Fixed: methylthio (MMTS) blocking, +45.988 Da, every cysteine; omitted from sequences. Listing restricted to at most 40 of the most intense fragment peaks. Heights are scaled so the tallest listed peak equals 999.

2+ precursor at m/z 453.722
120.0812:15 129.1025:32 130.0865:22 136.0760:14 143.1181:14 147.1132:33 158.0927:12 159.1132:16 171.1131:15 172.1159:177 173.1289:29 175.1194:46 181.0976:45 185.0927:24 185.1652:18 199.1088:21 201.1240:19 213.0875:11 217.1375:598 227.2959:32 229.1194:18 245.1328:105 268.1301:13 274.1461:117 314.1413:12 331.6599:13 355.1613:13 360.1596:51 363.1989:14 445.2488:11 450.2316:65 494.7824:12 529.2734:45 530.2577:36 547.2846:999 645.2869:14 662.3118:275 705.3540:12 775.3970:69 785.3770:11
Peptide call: MLDPSTSR 0.99
Modified residues: none
Theoretical neutral mass: 905.4277 Da
Explained intensity: 82%
Stretches of unproven order: none
Annotated peaks: 158.0927: y1-NH3, 175.1194: y1, 185.0927: internal-PS, 201.1240: internal-LD-CO, 213.0875: internal-DP, 217.1375: a2, 229.1194: internal-LD, 245.1328: b2, 274.1461: y5^2, 331.6599: y6^2, 360.1596: b3, 363.1989: y3, 450.2316: y4, 529.2734: y5-H2O, 530.2577: y5-NH3, 547.2846: y5, 645.2869: b6, 662.3118: y6, 775.3970: y7

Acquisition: Source species: Arabidopsis thaliana. The sample: strain: Col-0; material: seedlings, 7-day-old; extract: streptavidin pull-down of biotinylated proteins, on-bead trypsin digest. enzyme=trypsin. Mass spectrometer: Orbitrap Exploris 480. Fragmentation method: HCD.